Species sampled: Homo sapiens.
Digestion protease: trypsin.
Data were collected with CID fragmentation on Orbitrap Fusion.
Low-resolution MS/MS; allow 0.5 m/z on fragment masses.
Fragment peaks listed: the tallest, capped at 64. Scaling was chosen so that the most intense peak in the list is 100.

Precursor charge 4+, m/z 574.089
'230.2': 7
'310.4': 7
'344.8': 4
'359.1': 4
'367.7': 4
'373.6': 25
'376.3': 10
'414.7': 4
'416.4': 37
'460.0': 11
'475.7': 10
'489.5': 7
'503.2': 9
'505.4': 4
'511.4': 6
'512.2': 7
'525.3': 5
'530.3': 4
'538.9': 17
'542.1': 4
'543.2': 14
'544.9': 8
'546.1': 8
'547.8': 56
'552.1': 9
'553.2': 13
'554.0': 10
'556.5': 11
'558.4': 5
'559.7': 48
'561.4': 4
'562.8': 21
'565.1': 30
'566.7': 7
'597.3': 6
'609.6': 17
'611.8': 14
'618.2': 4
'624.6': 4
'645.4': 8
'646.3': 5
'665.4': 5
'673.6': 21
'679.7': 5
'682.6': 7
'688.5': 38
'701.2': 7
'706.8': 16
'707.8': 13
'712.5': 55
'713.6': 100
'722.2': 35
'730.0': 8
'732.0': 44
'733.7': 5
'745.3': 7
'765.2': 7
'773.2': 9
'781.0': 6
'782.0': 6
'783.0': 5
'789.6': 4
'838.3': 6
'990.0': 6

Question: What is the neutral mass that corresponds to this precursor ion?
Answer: Applying (m/z − 1.00728) × 4 yields 2292.327 Da.

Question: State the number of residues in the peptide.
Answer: Peptide length = 14 residues.

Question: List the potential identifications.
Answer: [+229.1629]-EK[+229.1629]DSSLVQLSESK[+229.1629]R, near certain, 99%

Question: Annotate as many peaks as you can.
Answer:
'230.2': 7 ?
'310.4': 7 ?
'344.8': 4 ?
'359.1': 4 ?
'367.7': 4 ?
'373.6': 25 ?
'376.3': 10 ?
'414.7': 4 ?
'416.4': 37 b3(2+)
'460.0': 11 b4(2+)
'475.7': 10 ?
'489.5': 7 ?
'503.2': 9 b5(2+)
'505.4': 4 ?
'511.4': 6 ?
'512.2': 7 ?
'525.3': 5 ?
'530.3': 4 ?
'538.9': 17 y7(2+)
'542.1': 4 ?
'543.2': 14 ?
'544.9': 8 ?
'546.1': 8 ?
'547.8': 56 ?
'552.1': 9 ?
'553.2': 13 ?
'554.0': 10 ?
'556.5': 11 ?
'558.4': 5 ?
'559.7': 48 b6(2+)
'561.4': 4 ?
'562.8': 21 ?
'565.1': 30 ?
'566.7': 7 ?
'597.3': 6 ?
'609.6': 17 b7(2+)
'611.8': 14 ?
'618.2': 4 ?
'624.6': 4 ?
'645.4': 8 ?
'646.3': 5 ?
'665.4': 5 ?
'673.6': 21 b8(2+)
'679.7': 5 ?
'682.6': 7 ?
'688.5': 38 y10(2+) or a2
'701.2': 7 ?
'706.8': 16 ?
'707.8': 13 ?
'712.5': 55 ?
'713.6': 100 ?
'722.2': 35 ?
'730.0': 8 b9(2+)
'732.0': 44 y11(2+)
'733.7': 5 ?
'745.3': 7 ?
'765.2': 7 ?
'773.2': 9 ?
'781.0': 6 ?
'782.0': 6 ?
'783.0': 5 ?
'789.6': 4 y12(2+)
'838.3': 6 ?
'990.0': 6 ?

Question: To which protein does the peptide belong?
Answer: Calcium-binding and coiled-coil domain-containing protein 1 (CALCOCO1, Q9P1Z2), residues 457 to 470.

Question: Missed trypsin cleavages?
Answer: 2, namely after K2 and K13.

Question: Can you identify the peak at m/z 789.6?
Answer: Assignment for m/z 789.6: y12(2+), i.e. the last 12 residues (DSSLVQLSESKR), charge 2+.